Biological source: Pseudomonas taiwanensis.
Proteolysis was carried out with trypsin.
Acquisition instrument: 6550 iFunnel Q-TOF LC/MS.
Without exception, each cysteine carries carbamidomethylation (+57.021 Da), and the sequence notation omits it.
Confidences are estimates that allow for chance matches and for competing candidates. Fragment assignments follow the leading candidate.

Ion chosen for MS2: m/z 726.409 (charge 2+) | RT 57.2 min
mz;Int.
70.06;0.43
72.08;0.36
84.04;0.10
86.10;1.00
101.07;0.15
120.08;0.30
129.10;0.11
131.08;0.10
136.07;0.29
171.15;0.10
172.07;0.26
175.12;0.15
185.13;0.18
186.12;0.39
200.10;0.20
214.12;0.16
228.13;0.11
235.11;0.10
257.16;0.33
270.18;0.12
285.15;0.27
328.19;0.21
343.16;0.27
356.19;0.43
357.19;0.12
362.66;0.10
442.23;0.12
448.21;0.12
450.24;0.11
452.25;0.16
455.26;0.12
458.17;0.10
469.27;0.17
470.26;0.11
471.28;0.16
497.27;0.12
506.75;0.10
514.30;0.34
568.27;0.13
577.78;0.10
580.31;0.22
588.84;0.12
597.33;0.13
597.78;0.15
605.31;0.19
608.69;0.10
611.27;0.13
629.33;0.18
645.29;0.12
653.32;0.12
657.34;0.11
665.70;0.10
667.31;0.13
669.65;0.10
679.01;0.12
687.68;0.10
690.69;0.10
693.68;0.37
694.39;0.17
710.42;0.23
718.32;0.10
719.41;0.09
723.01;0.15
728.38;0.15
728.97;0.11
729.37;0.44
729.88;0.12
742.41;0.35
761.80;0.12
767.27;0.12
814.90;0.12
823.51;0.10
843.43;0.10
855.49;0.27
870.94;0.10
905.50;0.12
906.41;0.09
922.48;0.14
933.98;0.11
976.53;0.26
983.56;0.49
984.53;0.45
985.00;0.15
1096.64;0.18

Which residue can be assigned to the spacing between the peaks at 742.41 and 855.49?
The spacing comes out at 113.08. That corresponds to leucine or isoleucine (L/I), residue mass 113.08.

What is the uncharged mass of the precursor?
Applying (m/z − 1.00728) × 2 yields 1450.803 Da.

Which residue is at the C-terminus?
It is arginine (R).

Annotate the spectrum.
86.10	imm L/I
983.56	y8+
70.06	imm P
356.19	b4+
742.41	y6+
514.30	y4+
257.16	a3+
855.49	y7+
285.15	b3+
172.07	b2+
710.42	b7+
580.31	b6-NH3+
629.33	y5+
1096.64	y9+
469.27	b5+
452.25	b5-NH3+
101.07	imm Q
175.12	y1+
597.33	b6+
497.27	y4-NH3+
470.26	int. QIID
823.51	b8+

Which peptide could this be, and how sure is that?
GNLALQIIDPIER
Match confidence: 0.99

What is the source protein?
Flagellar motor switch protein FliM (fliM, A0A7L9GFE6), residues 309 to 321.